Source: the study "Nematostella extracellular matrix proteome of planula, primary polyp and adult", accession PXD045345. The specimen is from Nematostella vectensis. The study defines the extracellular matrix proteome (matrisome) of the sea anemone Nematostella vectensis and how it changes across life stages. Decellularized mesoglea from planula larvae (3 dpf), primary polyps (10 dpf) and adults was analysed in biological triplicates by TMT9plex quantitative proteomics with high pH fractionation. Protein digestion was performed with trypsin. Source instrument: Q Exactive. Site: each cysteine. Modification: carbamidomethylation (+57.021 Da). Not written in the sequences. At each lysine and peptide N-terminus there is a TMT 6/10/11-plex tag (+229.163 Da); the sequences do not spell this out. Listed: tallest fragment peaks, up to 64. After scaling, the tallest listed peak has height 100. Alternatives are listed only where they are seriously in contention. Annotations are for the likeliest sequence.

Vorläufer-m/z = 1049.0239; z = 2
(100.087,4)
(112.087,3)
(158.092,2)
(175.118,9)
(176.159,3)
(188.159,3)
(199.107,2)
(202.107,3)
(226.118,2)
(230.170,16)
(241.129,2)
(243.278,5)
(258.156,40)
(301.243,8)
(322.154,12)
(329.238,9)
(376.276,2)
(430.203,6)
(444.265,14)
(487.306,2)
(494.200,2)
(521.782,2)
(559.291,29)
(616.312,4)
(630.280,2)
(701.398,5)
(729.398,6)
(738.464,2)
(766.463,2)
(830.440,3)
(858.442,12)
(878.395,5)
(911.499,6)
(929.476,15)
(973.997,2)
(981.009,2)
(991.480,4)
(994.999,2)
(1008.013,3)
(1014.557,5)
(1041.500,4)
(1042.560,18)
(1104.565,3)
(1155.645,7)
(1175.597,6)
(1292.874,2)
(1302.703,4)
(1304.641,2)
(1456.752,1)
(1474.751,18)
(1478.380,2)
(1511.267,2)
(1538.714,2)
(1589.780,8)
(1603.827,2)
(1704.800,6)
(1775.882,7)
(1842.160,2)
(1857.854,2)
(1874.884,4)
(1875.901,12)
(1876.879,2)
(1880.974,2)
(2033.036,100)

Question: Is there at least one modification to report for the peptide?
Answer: Yes, this peptide carries oxidation on M16.

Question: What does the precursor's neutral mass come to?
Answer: 2096.033 Da, the result of (m/z minus 1.00728) times 2.

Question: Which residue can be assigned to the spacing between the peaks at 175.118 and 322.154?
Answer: A gap of 147.036 fits methionine (M) with oxidation, residue mass 147.035.

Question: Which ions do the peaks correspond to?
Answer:
- 112.087: immonium R-NH3
- 158.092: y1-NH3+
- 175.118: y1+
- 230.170: whole tag
- 258.156: y2-CH4SO+
- 301.243: a1+
- 322.154: y2+
- 329.238: b1+
- 430.203: y4-CH4SO+
- 444.265: b2+
- 494.200: y4+
- 559.291: b3+
- 616.312: b4+
- 630.280: y6-CH4SO+
- 701.398: a5+
- 729.398: b5+
- 830.440: a6+
- 858.442: b6+
- 878.395: y8-CH4SO+
- 929.476: b7+
- 991.480: y9-CH4SO+
- 1042.560: b8+
- 1104.565: y10-CH4SO+
- 1155.645: b9+
- 1175.597: y11-CH4SO+
- 1302.703: b10+
- 1304.641: y12-CH4SO+
- 1474.751: y14-CH4SO+
- 1589.780: y15-CH4SO+
- 1603.827: b13+
- 1704.800: y16-CH4SO+
- 1775.882: b15+

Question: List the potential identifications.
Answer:
* VDDGLEAIIFTAEGDM(+15.99)R, probability 99%

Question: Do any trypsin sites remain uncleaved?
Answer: Count: 0.

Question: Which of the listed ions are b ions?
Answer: b1, b2, b3, b4, b5, b6, b7, b8, b9, b10, b13 and b15.

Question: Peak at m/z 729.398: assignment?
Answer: The peak at m/z 729.398 is assigned to b5+, which represents the first 5 residues (VDDGL), charge 1+.